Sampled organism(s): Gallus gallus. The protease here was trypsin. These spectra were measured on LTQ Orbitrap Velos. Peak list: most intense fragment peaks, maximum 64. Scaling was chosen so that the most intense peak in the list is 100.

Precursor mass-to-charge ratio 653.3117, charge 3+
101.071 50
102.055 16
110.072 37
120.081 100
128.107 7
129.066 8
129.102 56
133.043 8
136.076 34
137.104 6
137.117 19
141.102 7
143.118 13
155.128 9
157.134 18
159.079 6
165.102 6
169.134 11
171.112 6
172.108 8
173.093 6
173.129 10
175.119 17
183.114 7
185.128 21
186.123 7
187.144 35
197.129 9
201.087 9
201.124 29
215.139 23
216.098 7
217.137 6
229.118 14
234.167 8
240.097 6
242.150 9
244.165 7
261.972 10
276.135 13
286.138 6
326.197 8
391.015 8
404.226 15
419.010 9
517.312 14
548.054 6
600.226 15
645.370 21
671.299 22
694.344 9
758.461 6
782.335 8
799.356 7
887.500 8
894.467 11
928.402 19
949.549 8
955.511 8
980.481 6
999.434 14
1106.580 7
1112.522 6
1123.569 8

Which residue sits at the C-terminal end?
K, lysine.

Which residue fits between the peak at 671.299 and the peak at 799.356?
Observed 128.057, residue mass 128.059, matched to glutamine (Q).

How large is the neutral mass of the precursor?
Computed: 1956.913 Da. Method: (m/z − 1.00728) × 3.

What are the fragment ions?
101.071 = imm(Q), 102.055 = imm(E), 133.043 = imm(C(cam)), 137.117 = y1-H2O+, 155.128 = y1+, 187.144 = a2+, 197.129 = b2-H2O+, 215.139 = b2+, 326.197 = y3+, 671.299 = y6+, 782.335 = y7-NH3+, 799.356 = y7+, 928.402 = y8+, 999.434 = y9+, 1112.522 = y10+

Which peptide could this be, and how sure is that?
TLTEC[+57.0215]LQLAEQGC[+57.0215]QGNK[+8.0142]
Reliability: very high

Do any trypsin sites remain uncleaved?
No, none.

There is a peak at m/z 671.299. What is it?
The peak at m/z 671.299 is assigned to y6+, which represents the last 6 residues (GCQGNK), charge 1+.